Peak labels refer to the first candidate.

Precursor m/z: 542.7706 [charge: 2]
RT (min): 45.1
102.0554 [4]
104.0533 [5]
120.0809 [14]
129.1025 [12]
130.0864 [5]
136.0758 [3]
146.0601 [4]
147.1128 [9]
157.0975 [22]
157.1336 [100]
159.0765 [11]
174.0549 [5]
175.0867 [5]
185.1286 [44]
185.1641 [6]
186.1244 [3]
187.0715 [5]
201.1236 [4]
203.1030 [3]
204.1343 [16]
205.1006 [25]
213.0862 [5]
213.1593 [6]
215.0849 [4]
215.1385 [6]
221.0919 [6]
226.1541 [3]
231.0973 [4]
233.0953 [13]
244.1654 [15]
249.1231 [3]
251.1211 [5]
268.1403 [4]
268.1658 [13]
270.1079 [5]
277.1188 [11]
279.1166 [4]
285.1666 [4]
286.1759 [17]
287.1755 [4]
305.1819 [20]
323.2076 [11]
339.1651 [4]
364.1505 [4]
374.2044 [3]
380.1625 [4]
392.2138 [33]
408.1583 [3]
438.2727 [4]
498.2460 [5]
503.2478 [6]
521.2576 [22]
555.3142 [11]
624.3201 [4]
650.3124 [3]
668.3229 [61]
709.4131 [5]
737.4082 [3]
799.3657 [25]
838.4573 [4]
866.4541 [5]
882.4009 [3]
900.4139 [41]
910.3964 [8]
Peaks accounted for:
147.1128,y1 +K
204.1343,y2 +G
305.1819,y3 +T
392.2138,y4 +S
521.2576,y5 +E
668.3229,y6 +F
799.3657,y7 +M
900.4139,y8 +T
185.1286,b2 +AL
286.1759,b3 +T
129.1025,y1-H2O
130.0864,y1-NH3
186.1244,y2-H2O
374.2044,y4-H2O
503.2478,y5-H2O
650.3124,y6-H2O
882.4009,y8-H2O
498.2460,y9-H2O²⁺
268.1658,b3-H2O
157.1336,a2
159.0765,TG internal
205.1006,TM-CO internal
215.0849,TM-H2O internal
215.1385,LT internal
233.0953,TM internal
249.1231,FE-CO internal
251.1211,MF-CO internal
277.1188,FE internal
279.1166,MF internal
364.1505,FES internal
380.1625,TMF internal
408.1583,MFE internal
102.0554,Imm-E
104.0533,Imm-M
120.0809,Imm-F
Sequence: ALTMFESTGK
Conf.: 99%
Mods: none | Elemental formula: C47H77N11O16S | Precursor mass error: -0.4 ppm | Share of listed intensity explained: 77% | Bond coverage: 8 of 9 | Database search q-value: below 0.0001 | Order not shown by the fragments: A1-L2

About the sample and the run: The sample comes from Drosophila melanogaster. The proteins were cleaved with trypsin. Spectra were acquired by HCD fragmentation; the instrument was Q Exactive.